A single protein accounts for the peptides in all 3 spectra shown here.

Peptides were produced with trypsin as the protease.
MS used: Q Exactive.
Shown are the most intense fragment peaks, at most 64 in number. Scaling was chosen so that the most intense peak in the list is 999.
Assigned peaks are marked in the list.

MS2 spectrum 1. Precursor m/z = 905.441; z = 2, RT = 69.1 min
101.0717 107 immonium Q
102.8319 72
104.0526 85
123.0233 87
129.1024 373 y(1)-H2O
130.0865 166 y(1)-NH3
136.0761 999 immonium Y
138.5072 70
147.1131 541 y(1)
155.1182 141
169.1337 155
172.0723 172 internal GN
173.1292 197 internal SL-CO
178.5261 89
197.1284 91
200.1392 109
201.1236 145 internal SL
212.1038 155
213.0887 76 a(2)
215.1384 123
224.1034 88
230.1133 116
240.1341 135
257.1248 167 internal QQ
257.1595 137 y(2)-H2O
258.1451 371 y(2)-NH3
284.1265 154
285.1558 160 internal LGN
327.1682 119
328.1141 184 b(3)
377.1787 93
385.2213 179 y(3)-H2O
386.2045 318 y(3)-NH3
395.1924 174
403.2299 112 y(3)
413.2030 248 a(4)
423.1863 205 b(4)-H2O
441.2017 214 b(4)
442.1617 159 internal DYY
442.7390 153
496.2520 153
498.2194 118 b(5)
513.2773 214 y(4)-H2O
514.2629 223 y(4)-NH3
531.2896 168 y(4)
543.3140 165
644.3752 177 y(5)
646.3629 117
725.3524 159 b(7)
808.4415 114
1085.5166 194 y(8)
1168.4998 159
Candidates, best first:
1. [Gln->pyro-Glu]-QESLGNIDYYLQQQK: 0.99

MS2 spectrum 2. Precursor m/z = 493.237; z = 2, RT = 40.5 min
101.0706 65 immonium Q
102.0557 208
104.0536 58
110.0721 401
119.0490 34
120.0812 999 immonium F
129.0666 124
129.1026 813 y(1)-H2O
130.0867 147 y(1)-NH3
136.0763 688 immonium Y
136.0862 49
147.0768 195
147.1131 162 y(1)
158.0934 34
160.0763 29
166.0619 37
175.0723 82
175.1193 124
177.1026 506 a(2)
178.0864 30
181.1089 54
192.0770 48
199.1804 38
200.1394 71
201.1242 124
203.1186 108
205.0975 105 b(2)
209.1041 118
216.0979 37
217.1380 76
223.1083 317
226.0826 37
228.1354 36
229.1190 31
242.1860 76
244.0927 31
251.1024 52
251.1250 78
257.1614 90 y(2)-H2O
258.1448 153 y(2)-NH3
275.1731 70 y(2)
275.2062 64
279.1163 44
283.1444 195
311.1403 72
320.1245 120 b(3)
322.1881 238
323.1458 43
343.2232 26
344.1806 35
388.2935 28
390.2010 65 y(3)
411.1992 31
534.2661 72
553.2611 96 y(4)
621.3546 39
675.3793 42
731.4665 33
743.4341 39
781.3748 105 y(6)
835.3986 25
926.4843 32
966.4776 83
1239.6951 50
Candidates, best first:
1. GFDIYDQK: 0.99

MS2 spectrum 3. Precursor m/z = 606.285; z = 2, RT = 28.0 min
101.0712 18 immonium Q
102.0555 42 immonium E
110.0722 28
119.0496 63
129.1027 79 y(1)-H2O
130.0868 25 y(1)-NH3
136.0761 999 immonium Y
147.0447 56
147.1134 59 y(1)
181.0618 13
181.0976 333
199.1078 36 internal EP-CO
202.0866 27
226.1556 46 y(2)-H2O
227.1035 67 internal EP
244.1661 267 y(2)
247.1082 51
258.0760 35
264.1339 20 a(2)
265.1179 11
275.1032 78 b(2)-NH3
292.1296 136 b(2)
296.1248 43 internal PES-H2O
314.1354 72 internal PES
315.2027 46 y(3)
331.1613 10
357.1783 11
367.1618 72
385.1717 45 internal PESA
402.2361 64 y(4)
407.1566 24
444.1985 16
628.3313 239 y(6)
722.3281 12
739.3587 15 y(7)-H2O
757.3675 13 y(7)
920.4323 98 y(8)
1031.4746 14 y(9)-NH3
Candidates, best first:
1. YQYEPESAPK: 0.99

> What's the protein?
HDOD domain-containing protein (HMPREF9195_00909, A0AA87TF59, Treponema medium).

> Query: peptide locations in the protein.
GFDIYDQK (84-91), QESLGNIDYYLQQQK (102-116), YQYEPESAPK (427-436).

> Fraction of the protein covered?
They cover 7% of the protein, 33 of its 495 residues.